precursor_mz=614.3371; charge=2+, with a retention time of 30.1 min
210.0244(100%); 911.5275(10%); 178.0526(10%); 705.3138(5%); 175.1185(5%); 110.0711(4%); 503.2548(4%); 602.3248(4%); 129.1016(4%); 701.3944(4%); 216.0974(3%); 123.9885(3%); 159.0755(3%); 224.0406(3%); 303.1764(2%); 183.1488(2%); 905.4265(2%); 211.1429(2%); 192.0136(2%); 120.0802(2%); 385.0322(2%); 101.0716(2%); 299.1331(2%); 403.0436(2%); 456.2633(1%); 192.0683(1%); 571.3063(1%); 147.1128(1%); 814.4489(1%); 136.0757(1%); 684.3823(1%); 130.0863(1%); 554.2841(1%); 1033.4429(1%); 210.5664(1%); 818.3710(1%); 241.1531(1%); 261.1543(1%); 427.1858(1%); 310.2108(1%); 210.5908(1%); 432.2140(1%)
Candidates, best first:
#1 TGGTPLVVAEGAR (99%)
Calculated mass: 1226.6619 Da
Precursor mass error: -1.8 ppm
Share of listed intensity explained: 19%
Bond coverage: 9 of 12
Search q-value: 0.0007
Measured neutral mass: 1226.660 Da
What each peak is: [(159.0755, "b_2+"), (175.1185, "y_1+"), (216.0974, "b_3+"), (299.1331, "b_4-H2O+"), (303.1764, "y_3+"), (432.2140, "y_4+"), (456.2633, "y_9++"), (503.2548, "y_5+"), (602.3248, "y_6+"), (701.3944, "y_7+"), (911.5275, "y_9+")]

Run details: The digest was prepared with trypsin. Acquisition instrument: Q Exactive HF.